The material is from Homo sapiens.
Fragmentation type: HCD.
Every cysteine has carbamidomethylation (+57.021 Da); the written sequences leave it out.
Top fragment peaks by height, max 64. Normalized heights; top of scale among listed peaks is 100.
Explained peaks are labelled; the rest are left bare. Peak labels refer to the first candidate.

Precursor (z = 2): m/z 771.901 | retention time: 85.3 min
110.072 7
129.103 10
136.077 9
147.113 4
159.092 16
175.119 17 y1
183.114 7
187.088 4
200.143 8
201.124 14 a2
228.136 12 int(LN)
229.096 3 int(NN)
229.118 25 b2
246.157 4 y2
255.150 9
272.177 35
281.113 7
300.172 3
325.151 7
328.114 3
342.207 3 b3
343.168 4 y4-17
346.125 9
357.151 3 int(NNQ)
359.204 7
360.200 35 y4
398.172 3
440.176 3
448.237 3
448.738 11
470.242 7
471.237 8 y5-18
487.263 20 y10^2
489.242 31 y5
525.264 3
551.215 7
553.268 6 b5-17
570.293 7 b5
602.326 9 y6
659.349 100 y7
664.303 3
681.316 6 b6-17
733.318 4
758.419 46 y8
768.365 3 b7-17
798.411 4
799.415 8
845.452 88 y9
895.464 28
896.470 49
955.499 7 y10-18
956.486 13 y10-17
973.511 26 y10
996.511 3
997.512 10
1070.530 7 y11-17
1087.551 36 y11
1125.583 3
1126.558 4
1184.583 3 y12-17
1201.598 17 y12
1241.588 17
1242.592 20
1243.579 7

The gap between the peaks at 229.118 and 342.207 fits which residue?
Gap of 113.089 observed, consistent with residue mass 113.084 for leucine or isoleucine (L/I).

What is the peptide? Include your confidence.
LDLNNQSVGIEGGAR
Estimated confidence: 99%

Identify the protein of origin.
Long-chain-fatty-acid--CoA ligase 5 (ACSL5, Q9ULC5), residues 42 to 56.

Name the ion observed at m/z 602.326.
m/z 602.326 = y6; the last 6 residues (IEGGAR), charge 1+.